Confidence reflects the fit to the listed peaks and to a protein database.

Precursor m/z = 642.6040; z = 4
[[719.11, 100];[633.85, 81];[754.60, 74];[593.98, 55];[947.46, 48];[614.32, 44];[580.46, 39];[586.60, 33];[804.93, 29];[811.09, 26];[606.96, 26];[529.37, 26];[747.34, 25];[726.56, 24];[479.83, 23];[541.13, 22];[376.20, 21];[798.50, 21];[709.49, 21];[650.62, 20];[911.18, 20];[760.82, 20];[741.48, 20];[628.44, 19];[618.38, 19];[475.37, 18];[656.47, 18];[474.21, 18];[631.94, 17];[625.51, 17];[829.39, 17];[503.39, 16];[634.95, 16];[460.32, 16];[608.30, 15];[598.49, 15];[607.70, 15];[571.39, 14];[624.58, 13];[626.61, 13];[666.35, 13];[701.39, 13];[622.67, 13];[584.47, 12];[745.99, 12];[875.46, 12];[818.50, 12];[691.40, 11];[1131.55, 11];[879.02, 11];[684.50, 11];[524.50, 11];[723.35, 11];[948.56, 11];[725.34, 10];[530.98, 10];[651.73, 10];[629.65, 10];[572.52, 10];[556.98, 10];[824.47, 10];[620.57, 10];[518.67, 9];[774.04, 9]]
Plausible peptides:
* [+229.1629]-EQMEAEIAHLK[+229.1629]QENGILR (0.99)
PTMs: a TMT 6/10/11-plex tag on the N-terminus and a TMT 6/10/11-plex tag on K11
Molecular formula: C105[13C]8H189N29[15N]2O34S
Error: -2.9 ppm
Share of listed intensity explained: 38%
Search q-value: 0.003
Order taken from the database: E1-M3, E13-R18
Ions assigned: 701.39 y6, 829.39 y7 +Q, 593.98 y8^2+ +K[+229.1629], 650.62 y9^2+ +L, 719.11 y10^2+ +H, 754.60 y11^2+ +A, 811.09 y12^2+ +I, 875.46 y13^2+ +E, 911.18 y14^2+ +A, 618.38 b3 +[+229.1629]-EQM, 747.34 b4 +E, 818.50 b5 +A, 947.46 b6 +E, 1131.55 b8 +IA, 691.40 b10^2+ +HL, 580.46 b11^3+ +K[+229.1629], 948.56 b6 isotope

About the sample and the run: Biological source: Homo sapiens. Digestion: trypsin. The fragmentation method was CID, and the measurements were made on Orbitrap Fusion Lumos. Fragment masses are of low resolution, good to about 0.5 m/z.